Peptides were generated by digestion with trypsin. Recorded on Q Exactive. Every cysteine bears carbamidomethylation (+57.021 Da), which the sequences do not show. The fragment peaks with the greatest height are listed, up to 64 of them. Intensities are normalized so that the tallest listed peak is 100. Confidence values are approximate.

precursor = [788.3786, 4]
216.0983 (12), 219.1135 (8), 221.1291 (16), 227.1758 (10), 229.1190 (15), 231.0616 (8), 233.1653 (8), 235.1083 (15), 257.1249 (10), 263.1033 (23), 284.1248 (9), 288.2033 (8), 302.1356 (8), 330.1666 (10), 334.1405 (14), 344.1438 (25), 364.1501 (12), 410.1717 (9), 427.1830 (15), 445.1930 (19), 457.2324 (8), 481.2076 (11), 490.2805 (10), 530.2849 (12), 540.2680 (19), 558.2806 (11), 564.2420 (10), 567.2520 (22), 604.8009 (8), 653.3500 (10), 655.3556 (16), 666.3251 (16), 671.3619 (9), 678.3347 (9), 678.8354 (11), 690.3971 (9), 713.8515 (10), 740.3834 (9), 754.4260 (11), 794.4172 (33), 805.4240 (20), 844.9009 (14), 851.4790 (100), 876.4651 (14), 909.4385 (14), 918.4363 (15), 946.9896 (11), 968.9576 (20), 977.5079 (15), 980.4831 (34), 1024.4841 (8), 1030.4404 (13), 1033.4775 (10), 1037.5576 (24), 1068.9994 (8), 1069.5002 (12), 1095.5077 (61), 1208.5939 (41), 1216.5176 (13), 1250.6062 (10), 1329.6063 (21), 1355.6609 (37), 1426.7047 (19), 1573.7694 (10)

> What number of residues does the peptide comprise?
The peptide has 28 residues.

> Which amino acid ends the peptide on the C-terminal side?
Arginine (R).

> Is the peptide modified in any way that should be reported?
Modifications to report: none.

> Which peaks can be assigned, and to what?
y4 (567.2520), y5 (666.3251), y6 (794.4172), y7 (909.4385), y8 (980.4831), y9 (1095.5077), y10 (1208.5939), y10^2 (604.8009), y11 (1355.6609), y11^2 (678.3347), y12 (1426.7047), y12^2 (713.8515), y13 (1573.7694), y14^2 (844.9009), y15^2 (918.4363), y16^2 (968.9576), y17^2 (1033.4775), y18^2 (1068.9994), b3 (330.1666), b4 (445.1930), b5 (558.2806), b6 (671.3619), y17-18^2 (1024.4841), b4-18 (427.1830), b5-18 (540.2680), b6-18 (653.3500), b7-18 (740.3834), a5 (530.2849), internal SAG (216.0983), internal FA (219.1135), internal LL (227.1758), internal LD (229.1190), internal DD (231.0616), internal FD-28 (235.1083), internal AGQ (257.1249), internal FD (263.1033), internal AET-18 (284.1248), internal AET (302.1356), internal DFA (334.1405), internal LDD (344.1438), internal TFD (364.1501), internal FDF (410.1717), internal LDDL (457.2324), internal FDFA (481.2076), y11^2 13C (678.8354), y18^2 13C (1069.5002)

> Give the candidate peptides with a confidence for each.
TLDDLLSAGQAETFDFAFIDADKVNYDR
Certainty: 99%

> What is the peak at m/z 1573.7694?
For m/z 1573.7694, the assignment is y13: the last 13 residues (FAFIDADKVNYDR), charge 1+.

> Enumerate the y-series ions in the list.
y4, y5, y6, y7, y8, y9, y10, y11, y12, y13, y14, y15, y16, y17 and y18.

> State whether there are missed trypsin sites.
The number of missed sites is 1: after K23.

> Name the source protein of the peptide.
Catechol-O-methyltransferase domain containing 1 (A0A8P4KNX4), residues 160 to 187 (shared; other genes: 3).